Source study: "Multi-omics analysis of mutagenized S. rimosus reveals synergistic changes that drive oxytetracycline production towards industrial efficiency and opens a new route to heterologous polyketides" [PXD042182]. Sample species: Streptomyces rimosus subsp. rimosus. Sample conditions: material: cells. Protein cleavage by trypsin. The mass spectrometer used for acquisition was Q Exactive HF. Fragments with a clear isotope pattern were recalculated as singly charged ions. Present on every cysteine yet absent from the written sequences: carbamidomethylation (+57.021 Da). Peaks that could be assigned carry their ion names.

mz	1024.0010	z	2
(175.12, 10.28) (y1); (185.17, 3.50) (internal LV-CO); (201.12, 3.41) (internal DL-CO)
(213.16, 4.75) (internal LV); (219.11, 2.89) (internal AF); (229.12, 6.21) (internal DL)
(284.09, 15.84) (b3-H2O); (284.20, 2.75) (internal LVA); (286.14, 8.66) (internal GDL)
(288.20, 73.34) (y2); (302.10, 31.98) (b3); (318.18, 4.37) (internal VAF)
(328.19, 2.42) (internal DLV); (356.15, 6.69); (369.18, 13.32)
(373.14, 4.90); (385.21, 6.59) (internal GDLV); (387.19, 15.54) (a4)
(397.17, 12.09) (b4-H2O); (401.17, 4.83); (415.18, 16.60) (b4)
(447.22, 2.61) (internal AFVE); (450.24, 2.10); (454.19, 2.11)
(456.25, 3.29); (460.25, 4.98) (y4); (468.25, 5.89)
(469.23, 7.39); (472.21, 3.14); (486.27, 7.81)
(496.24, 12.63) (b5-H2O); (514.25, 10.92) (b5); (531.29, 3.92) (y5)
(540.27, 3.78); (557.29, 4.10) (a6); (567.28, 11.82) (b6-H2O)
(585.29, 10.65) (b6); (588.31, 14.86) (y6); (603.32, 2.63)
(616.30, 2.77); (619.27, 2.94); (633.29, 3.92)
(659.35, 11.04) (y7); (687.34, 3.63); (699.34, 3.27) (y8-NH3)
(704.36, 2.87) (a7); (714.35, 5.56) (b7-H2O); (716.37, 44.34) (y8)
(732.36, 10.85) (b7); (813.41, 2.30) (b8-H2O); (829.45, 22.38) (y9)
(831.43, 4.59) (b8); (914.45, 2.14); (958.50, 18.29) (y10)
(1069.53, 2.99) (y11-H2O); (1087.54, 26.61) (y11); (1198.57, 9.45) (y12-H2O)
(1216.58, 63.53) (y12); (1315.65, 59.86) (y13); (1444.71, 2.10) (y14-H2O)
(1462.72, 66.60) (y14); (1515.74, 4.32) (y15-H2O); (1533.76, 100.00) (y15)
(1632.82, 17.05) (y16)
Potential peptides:
1. EGDLVAFVEEEIGAGAGDIR (confident)
Mass error: -1.5 ppm
Bonds covered: 16 of 19
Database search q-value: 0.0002
From protein: Probable M18 family aminopeptidase 2 (apeB, A0ABY3Z2E8)
Order taken from the database: E1-D3, G17-D18